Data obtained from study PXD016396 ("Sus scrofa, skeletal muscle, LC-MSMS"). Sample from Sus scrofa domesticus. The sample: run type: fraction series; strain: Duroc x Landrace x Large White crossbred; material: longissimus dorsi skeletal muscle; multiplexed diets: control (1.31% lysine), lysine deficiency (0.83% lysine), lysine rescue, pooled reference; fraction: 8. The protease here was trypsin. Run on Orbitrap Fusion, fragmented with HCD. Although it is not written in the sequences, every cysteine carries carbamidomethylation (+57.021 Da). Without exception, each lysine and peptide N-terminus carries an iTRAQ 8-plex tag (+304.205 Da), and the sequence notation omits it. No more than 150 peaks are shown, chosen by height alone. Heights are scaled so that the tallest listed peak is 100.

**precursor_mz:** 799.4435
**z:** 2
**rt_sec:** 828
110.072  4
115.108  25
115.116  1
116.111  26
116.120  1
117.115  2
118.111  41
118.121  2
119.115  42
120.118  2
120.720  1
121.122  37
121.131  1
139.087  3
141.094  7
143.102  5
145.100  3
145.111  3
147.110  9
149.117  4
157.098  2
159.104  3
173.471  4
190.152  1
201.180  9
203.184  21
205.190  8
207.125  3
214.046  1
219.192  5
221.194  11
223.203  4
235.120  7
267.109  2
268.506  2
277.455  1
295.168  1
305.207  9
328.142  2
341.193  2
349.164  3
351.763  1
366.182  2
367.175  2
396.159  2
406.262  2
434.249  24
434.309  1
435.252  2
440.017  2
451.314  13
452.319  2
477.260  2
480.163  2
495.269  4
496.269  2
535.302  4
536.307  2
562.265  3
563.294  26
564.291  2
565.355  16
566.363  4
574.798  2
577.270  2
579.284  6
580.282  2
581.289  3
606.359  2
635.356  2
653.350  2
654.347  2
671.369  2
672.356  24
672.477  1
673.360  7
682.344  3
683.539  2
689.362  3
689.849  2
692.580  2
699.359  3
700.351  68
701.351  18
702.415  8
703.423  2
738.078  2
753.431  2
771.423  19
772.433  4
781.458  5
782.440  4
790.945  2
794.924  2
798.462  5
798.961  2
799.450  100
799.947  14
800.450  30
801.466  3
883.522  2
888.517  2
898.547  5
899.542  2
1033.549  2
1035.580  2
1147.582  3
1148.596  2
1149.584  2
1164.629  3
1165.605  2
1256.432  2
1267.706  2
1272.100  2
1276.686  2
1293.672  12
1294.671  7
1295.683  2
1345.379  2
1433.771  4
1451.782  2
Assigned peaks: y1 451.31 | y2 565.36 | y3 702.42 | y5 898.55 | y6 1035.58 | y7 1164.63 | b1 434.25 | b2 563.29 | b3 700.35 | b6 1033.55 | b7 1147.58 | y4-H2O 781.46 | y4-NH3 782.44 | b3-H2O 682.34 | a1 406.26 | a2 535.30 | a3 672.36 | precursor-NH3++ 790.95 | imm H 110.07 | reporter ion 115.11 | reporter ion 115.12 | reporter ion 116.11 | reporter ion 116.12 | reporter ion 117.12 | reporter ion 118.11 | reporter ion 118.12 | reporter ion 119.12 | reporter ion 120.12 | reporter ion 121.12 | b1 isotope 435.25 | y1 isotope 452.32 | a2 isotope 536.31 | y2 isotope 566.36 | a3 isotope 673.36 | b3 isotope 701.35 | y3 isotope 703.42
Proposed sequence: EEHVPHNK
Probability: 0.95
Also possible: nothing close
Modifications: only the fixed ones
Formula: C56[13C]14H112N20[15N]2O20
Mass error: -6.8 ppm
Matched intensity: 50%
Bonds covered: 6 of 7
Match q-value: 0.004
Neutral mass: 1596.872 Da
Residues the ladder does not order: V4-P5